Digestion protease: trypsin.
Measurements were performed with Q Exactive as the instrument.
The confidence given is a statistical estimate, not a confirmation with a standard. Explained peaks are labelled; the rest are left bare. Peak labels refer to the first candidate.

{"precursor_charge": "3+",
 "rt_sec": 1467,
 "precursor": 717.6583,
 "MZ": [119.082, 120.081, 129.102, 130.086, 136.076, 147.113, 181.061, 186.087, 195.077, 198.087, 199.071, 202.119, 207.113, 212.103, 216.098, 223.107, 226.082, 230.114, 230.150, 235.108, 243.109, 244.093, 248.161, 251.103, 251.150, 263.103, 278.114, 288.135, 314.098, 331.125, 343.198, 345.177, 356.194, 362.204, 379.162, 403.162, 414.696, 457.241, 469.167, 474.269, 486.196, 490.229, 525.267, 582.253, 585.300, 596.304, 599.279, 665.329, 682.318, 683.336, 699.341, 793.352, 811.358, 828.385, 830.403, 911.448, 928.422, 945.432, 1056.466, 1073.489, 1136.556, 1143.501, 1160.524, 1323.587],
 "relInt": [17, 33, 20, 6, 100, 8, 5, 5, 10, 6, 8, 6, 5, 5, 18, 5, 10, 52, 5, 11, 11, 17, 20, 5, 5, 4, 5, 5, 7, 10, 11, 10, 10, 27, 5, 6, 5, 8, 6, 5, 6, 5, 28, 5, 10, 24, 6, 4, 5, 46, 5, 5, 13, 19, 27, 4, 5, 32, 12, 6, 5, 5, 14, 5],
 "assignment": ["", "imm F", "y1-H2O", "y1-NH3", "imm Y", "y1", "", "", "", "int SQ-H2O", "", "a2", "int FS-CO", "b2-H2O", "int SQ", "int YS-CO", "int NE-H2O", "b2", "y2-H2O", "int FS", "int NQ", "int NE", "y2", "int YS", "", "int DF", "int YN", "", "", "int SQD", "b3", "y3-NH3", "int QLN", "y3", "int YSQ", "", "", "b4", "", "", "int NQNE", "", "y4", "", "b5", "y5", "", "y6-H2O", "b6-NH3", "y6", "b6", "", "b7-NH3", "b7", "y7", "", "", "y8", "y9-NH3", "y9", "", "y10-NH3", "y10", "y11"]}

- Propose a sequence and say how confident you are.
  - TQLNQNEYSQDFSAYNTK | 99%

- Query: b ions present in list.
  b2, b3, b4, b5, b6 and b7.

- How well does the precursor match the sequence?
  m/z (calc) = 717.6590; error = -1.0 ppm.